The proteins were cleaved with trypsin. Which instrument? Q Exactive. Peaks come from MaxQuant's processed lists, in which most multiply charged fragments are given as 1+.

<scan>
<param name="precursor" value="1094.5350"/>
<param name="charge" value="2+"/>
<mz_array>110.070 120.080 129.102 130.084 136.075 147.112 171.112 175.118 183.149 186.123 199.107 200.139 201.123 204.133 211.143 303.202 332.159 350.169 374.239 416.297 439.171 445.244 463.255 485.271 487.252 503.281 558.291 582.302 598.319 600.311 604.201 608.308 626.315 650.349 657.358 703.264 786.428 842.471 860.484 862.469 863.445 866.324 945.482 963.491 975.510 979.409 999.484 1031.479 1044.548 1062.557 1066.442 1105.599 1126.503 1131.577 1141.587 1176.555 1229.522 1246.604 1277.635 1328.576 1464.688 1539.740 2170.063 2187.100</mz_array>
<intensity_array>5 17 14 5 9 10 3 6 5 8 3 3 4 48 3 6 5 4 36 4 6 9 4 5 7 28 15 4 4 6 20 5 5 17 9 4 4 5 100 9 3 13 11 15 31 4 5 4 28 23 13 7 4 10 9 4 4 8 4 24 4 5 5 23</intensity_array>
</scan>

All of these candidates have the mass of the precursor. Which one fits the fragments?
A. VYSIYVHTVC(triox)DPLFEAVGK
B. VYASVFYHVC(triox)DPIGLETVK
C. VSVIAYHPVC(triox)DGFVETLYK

(A)
Count of matched b and y ions: 15 for A, 2 for B and 1 for C.

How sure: good
Peak annotations:
m/z 147.112: y1
m/z 204.133: y2
m/z 303.202: y3
m/z 374.239: y4
m/z 503.281: y5
m/z 650.349: y6
m/z 860.484: y8
m/z 975.510: y9
m/z 1126.503: y10
m/z 350.169: b3
m/z 463.255: b4
m/z 626.315: b5
m/z 963.491: b8
m/z 1062.557: b9
m/z 1328.576: b11
m/z 129.102: y1-H2O
m/z 130.084: y1-NH3
m/z 186.123: y2-H2O
m/z 485.271: y5-H2O
m/z 842.471: y8-H2O
m/z 332.159: b3-H2O
m/z 445.244: b4-H2O
m/z 608.308: b5-H2O
m/z 945.482: b8-H2O
m/z 1044.548: b9-H2O
m/z 598.319: a5
m/z 171.112: int(AV)
m/z 183.149: int(PL-CO)
m/z 201.123: int(SI)
m/z 211.143: int(PL)
m/z 487.252: int(PLFE)
m/z 558.291: int(PLFEA)
m/z 657.358: int(PLFEAV)
m/z 110.070: imm(H)
m/z 120.080: imm(F)
m/z 136.075: imm(Y)